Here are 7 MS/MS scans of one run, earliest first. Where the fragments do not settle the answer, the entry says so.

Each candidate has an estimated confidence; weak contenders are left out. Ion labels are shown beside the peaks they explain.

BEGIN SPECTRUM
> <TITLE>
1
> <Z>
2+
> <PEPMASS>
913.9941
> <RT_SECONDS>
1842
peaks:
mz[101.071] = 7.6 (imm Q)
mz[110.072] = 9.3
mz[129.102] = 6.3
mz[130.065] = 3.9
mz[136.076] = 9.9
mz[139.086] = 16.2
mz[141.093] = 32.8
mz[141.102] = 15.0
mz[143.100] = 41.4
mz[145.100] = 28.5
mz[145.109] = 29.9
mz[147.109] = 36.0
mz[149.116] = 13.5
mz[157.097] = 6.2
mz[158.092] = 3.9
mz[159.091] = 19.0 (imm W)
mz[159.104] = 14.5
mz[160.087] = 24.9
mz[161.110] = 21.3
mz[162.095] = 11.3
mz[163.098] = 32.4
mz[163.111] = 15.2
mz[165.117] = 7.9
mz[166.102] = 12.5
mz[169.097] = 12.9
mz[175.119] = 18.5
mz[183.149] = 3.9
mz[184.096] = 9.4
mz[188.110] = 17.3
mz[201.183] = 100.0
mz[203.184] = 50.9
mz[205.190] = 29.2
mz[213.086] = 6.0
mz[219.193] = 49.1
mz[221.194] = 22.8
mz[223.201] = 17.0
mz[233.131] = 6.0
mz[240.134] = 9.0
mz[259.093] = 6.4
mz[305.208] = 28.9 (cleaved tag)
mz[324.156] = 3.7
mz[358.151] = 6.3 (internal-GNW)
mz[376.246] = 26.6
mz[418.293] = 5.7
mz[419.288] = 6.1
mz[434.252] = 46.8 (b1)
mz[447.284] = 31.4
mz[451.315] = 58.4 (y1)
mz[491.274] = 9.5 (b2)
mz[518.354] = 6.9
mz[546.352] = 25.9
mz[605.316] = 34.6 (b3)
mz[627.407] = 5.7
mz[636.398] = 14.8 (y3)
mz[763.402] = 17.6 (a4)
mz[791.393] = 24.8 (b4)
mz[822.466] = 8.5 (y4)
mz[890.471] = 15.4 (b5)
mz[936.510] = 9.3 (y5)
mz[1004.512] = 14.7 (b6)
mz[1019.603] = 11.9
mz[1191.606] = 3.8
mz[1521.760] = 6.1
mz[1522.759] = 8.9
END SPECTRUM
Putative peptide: [+304.2054]-EGNWVNWGQK[+304.2054] at M+1
Chance of being right: 99%
PTMs: an iTRAQ 8-plex tag on the N-terminus and an iTRAQ 8-plex tag on K10 | Matched intensity: 26% | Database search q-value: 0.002

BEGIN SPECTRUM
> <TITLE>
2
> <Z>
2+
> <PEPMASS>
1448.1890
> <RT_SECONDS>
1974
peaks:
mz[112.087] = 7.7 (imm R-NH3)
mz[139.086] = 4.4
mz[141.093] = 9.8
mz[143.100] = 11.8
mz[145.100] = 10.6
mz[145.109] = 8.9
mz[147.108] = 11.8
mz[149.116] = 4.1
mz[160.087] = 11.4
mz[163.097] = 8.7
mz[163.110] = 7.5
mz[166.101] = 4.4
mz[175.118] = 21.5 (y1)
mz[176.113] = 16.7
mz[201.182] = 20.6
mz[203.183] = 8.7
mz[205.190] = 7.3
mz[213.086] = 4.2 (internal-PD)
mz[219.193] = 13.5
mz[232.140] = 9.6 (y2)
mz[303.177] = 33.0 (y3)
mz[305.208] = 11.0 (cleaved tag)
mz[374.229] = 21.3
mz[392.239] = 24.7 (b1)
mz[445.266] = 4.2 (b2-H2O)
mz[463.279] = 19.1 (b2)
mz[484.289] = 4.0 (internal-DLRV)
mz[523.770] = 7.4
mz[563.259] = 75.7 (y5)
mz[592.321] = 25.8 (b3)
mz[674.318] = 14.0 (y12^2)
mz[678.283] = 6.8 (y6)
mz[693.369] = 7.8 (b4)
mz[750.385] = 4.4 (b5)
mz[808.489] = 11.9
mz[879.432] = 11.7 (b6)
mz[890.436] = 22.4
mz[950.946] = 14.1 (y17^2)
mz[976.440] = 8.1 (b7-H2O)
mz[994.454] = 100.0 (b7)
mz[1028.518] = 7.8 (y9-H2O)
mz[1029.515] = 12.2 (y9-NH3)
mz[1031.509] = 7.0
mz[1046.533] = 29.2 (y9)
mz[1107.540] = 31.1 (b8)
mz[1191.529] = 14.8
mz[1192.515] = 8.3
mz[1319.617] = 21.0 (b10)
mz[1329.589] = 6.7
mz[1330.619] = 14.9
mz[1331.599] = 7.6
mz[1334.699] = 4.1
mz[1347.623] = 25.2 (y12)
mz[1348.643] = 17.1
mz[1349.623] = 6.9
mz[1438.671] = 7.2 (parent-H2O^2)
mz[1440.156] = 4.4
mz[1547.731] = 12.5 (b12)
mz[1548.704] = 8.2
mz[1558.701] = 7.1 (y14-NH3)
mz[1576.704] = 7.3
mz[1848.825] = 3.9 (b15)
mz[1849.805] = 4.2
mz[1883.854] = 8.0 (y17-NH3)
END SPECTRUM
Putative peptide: [+304.2054]-SAETGEDIPDIDGEDLRVDMEAGR at M+1
Chance of being right: 99%
PTMs: an iTRAQ 8-plex tag on the N-terminus | Matched intensity: 63% | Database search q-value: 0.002

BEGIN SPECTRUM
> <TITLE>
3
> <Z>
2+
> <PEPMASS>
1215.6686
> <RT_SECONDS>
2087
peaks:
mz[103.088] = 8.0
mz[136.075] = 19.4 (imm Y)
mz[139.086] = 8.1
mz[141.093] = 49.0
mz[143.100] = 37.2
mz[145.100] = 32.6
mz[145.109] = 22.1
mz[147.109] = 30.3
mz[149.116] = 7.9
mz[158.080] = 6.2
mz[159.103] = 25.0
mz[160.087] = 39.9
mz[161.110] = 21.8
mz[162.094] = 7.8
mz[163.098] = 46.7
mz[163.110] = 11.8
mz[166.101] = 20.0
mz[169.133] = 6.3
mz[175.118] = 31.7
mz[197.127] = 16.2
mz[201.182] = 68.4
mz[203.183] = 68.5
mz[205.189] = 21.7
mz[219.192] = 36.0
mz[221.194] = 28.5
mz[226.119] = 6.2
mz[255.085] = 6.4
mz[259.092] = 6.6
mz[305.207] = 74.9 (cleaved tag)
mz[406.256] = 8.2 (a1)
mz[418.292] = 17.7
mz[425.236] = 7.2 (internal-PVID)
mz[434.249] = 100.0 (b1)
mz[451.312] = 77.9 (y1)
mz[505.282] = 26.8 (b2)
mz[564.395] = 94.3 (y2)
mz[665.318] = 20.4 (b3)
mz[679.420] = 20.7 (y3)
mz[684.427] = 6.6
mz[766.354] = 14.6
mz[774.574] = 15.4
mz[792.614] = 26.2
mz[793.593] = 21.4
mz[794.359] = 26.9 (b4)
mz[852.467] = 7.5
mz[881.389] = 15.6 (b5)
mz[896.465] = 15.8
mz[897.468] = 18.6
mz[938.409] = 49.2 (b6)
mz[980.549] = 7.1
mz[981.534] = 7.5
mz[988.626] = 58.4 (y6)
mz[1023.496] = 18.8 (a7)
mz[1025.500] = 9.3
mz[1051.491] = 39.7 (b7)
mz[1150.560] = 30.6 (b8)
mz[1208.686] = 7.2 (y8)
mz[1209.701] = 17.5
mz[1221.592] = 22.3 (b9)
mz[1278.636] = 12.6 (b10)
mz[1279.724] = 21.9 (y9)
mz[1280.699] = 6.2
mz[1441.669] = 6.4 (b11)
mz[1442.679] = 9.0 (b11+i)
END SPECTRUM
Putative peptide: [+304.2054]-EAC[+57.0215]ESGIVAGYPVIDLK[+304.2054] at M+1
Chance of being right: 99%
PTMs: an iTRAQ 8-plex tag on the N-terminus, carbamidomethylation on C3 and an iTRAQ 8-plex tag on K17 | Matched intensity: 47% | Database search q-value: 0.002

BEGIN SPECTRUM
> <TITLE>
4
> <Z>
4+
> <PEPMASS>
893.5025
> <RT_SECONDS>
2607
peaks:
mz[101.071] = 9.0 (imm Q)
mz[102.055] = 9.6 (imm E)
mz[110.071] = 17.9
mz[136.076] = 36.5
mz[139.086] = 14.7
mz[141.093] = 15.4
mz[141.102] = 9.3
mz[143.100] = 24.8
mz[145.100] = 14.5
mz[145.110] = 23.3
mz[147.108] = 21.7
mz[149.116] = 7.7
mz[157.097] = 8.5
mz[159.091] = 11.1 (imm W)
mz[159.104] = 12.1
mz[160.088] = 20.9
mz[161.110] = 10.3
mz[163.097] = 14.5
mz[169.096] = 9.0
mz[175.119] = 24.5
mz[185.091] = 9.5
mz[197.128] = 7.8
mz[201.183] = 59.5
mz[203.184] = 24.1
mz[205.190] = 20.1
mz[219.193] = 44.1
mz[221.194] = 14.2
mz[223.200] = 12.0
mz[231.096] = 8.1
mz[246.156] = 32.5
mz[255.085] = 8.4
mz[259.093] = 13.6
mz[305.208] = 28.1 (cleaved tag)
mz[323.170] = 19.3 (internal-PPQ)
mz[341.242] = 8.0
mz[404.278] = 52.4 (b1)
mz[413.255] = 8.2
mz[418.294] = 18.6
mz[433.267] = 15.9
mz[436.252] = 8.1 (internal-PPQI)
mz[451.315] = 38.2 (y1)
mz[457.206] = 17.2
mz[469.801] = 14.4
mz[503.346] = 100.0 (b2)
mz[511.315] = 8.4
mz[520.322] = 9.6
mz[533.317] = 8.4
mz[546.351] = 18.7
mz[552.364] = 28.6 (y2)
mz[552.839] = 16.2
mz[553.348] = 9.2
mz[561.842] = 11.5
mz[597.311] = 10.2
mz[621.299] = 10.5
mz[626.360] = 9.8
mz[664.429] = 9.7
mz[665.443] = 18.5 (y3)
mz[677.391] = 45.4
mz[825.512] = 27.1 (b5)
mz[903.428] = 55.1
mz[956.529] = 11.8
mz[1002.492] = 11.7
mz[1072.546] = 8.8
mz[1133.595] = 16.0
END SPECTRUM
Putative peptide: [+304.2054]-VVPPQITTEALASK[+304.2054]WEEGTQMLTK[+304.2054] at M+1
Chance of being right: 85%
Other contenders: [+304.2054]-VVPPQITTEALASK[+304.2054]WEEGTQ[+0.9840]MLTK[+304.2054] - 5%
The 1 Da shift has two readings: isotope or deamidation.
PTMs: an iTRAQ 8-plex tag on the N-terminus, an iTRAQ 8-plex tag on K14 and an iTRAQ 8-plex tag on K24 | Matched intensity: 28% | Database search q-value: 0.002

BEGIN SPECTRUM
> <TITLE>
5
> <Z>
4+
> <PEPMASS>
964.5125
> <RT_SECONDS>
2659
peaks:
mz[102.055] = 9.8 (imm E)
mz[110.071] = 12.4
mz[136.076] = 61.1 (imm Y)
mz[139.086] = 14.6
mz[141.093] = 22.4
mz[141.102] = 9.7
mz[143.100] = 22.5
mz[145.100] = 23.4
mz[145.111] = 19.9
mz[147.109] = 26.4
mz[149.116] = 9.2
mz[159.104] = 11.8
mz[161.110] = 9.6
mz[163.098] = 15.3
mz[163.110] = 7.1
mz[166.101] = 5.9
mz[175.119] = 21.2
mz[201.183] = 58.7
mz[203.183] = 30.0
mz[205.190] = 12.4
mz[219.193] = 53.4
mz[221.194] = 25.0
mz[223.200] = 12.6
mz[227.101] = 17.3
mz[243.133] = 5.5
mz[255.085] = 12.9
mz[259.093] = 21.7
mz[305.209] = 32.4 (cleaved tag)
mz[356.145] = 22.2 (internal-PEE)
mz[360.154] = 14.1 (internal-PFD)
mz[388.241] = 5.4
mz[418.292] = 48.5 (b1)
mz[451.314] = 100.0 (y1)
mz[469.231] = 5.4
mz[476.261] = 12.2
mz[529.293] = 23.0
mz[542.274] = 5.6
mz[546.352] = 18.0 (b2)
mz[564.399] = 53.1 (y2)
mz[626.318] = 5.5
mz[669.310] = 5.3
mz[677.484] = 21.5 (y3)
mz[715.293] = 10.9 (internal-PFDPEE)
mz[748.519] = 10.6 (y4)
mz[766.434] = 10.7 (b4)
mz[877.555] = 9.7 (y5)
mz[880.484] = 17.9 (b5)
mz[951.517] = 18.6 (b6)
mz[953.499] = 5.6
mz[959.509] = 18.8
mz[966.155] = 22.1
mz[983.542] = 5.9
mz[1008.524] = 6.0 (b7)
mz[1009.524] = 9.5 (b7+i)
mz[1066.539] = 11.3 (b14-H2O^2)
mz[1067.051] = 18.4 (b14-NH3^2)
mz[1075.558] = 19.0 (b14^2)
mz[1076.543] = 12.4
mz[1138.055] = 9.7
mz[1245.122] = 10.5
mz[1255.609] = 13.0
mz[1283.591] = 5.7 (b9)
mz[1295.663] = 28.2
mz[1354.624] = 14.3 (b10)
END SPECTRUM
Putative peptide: [+304.2054]-IQGYNAGC[+57.0215]DAYLSK[+304.2054]PFDPEELEALIK[+304.2054] at M+1
Chance of being right: 80%

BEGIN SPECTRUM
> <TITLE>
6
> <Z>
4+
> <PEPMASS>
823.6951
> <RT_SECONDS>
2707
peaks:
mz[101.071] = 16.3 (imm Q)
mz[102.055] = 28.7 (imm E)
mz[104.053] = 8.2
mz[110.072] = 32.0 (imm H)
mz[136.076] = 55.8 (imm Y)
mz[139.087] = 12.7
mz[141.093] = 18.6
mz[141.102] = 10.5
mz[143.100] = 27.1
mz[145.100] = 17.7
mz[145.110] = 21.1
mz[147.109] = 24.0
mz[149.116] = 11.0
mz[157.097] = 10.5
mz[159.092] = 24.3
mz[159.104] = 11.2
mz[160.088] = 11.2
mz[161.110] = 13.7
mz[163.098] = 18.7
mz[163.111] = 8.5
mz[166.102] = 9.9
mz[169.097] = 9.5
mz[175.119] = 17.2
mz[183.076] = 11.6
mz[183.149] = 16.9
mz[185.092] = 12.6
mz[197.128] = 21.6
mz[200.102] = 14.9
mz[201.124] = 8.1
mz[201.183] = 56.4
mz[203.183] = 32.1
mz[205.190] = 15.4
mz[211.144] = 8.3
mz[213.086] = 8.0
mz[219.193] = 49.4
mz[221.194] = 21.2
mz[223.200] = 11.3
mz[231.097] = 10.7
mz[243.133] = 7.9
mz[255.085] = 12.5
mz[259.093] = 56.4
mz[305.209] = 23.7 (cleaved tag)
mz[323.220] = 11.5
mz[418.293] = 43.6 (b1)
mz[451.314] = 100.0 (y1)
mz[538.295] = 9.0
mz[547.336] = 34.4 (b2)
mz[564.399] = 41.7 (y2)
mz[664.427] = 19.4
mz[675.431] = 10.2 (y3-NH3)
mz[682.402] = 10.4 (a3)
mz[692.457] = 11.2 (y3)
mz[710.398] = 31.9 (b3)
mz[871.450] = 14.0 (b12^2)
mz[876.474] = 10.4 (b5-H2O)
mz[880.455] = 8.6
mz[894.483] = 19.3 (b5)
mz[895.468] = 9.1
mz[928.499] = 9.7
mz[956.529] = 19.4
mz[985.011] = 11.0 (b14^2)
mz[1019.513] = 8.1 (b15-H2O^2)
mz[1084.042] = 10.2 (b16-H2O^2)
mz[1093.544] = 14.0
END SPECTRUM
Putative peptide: [+304.2054]-LEYPSPIEIEEHINSELTEAQLK[+304.2054] at M+1
Chance of being right: 80%
Other contenders: [+304.2054]-LEYPSPIEIEEHIN[+0.9840]SELTEAQLK[+304.2054] - 5%
The 1 Da shift has two readings: isotope or deamidation.

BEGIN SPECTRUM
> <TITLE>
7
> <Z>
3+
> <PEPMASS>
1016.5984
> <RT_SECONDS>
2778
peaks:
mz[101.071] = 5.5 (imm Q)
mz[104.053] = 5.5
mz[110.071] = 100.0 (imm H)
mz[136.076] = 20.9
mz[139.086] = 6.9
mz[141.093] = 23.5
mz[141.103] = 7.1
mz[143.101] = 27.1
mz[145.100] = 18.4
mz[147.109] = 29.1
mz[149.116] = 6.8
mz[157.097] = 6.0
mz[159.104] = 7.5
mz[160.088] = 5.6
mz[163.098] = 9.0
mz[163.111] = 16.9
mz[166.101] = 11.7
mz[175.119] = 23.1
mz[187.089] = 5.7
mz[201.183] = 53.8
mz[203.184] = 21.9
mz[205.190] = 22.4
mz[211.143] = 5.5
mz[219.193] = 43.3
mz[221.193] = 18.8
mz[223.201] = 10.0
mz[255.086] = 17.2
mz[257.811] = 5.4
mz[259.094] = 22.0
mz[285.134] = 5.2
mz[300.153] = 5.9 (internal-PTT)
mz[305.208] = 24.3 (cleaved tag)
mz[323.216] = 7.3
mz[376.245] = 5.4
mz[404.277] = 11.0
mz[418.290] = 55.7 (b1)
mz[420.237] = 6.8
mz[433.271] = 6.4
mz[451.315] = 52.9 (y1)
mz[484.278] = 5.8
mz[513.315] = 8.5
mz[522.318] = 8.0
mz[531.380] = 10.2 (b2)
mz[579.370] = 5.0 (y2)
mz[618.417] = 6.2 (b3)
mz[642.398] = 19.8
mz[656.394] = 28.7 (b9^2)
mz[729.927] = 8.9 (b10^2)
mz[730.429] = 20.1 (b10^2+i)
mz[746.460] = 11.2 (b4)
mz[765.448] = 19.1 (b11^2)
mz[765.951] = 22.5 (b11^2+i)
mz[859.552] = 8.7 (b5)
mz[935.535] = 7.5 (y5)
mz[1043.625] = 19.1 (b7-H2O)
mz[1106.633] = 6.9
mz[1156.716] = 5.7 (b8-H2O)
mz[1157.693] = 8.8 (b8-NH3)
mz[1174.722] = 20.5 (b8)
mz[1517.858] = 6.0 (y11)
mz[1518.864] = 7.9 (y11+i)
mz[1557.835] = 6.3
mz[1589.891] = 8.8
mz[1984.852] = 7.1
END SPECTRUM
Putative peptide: [+304.2054]-LISQLTTLHFAPTTLAVENLQK[+304.2054] at M+1
Chance of being right: 40%
Other contenders: [+304.2054]-LISQLTTLHFAPTTLAVEN[+0.9840]LQK[+304.2054] - 20%
The 1 Da shift has two readings: isotope or deamidation.

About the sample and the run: The origin of the sample is Microcystis aeruginosa. Cells ground in liquid nitrogen, TCA/acetone precipitation, SDT lysis, FASP trypsin digestion, 8-plex iTRAQ labelling, pooled, SCX fractionation into 15 fractions, C18 nanoLC-MS/MS (60 min) on Q Exactive, positive mode, top-10 HCD. The sample: strain: FACHB-905; material: cells; medium: BG-11 with varied phosphorus; time: 7 days; mixed conditions: phosphorus 5.4 mg/L (2 replicates), 0.054 mg/L (3 replicates), 0 mg/L (3 replicates); fraction: SCX fraction 9. Cleavage enzyme: trypsin. Instrument used: Q Exactive HF. Fragmentation used: HCD.